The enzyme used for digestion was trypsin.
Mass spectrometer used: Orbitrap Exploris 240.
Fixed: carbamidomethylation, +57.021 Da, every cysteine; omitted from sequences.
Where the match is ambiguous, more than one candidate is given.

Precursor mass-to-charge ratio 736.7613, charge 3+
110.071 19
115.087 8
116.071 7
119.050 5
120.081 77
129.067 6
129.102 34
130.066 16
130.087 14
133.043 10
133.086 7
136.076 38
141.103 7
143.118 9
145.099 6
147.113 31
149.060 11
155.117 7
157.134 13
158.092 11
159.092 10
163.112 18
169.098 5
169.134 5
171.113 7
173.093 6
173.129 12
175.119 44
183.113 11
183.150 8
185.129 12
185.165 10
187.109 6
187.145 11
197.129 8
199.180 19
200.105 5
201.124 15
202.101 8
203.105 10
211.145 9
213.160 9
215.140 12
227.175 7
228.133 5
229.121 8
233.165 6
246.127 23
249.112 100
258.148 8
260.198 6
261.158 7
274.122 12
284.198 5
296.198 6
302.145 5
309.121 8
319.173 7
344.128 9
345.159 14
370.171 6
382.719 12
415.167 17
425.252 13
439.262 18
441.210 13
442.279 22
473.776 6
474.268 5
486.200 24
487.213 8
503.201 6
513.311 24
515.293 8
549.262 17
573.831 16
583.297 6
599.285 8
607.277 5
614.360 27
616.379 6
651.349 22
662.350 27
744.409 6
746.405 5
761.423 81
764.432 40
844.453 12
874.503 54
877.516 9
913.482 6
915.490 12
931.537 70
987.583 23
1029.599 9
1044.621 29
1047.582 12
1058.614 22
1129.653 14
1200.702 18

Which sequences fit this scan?
1. PGSQAPLLLSTVLGLFTAPGLR (99%)

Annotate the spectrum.
120.081 = imm. F, 158.092 = y1-NH3+, 175.119 = y1+, 284.198 = LGL internal, 370.171 = b4+, 425.252 = y4-NH3+, 441.210 = b5+, 442.279 = y4+, 513.311 = y5+, 614.360 = y6+, 651.349 = b7+, 744.409 = y7-NH3+, 761.423 = y7+, 764.432 = b8+, 877.516 = b9+, 931.537 = y9+, 1044.621 = y10+, 1047.582 = b11-H2O+

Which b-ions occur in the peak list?
b4, b5, b7, b8 and b9.

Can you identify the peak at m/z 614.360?
The ion observed at m/z 614.360 is y6+. It represents the last 6 residues (TAPGLR), charge 1+.

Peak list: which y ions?
y1, y4, y5, y6, y7, y9 and y10.